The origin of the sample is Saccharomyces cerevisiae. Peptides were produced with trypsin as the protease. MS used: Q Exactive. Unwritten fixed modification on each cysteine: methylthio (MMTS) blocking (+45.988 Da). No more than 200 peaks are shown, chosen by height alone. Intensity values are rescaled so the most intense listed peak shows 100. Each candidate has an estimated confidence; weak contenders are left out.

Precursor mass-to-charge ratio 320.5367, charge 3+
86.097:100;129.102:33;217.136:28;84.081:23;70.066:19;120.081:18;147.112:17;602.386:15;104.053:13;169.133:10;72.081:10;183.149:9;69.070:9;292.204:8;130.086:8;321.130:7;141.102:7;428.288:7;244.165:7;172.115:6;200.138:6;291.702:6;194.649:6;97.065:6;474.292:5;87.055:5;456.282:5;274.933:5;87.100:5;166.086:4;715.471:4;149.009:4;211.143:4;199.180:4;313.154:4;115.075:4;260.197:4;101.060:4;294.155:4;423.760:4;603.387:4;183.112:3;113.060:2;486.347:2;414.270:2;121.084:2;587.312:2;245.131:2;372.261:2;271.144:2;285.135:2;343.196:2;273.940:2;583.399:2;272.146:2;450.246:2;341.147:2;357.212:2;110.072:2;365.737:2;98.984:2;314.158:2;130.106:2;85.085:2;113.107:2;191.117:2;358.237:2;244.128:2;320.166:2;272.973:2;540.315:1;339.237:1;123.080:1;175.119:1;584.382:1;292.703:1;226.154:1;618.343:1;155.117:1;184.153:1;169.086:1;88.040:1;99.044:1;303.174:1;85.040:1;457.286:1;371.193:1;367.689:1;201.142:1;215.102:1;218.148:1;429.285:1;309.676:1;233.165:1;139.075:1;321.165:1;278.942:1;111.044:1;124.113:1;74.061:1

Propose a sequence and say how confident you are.
IMIKDVIK
P(correct): 99%

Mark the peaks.
- 72.081: V immonium
- 74.061: y1++
- 84.081: K-NH3 immonium
- 85.085: K-NH3 immonium isotope
- 86.097: L/I immonium
- 87.100: L/I immonium isotope
- 88.040: D immonium
- 104.053: M immonium
- 129.102: y1-H2O
- 130.086: y1-NH3
- 130.106: y1-H2O isotope
- 147.112: y1
- 215.102: int DV
- 217.136: a2
- 244.128: int KD
- 245.131: b2
- 260.197: y2
- 343.196: int KDV
- 357.212: int IKD
- 358.237: y6++
- 423.760: y7++
- 456.282: y4-H2O
- 457.286: y4-H2O isotope
- 474.292: y4
- 584.382: y5-H2O
- 602.386: y5
- 603.387: y5 isotope
- 715.471: y6

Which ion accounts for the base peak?
The peak at m/z 86.097 is assigned to L/I immonium, which represents the immonium ion of leucine or isoleucine.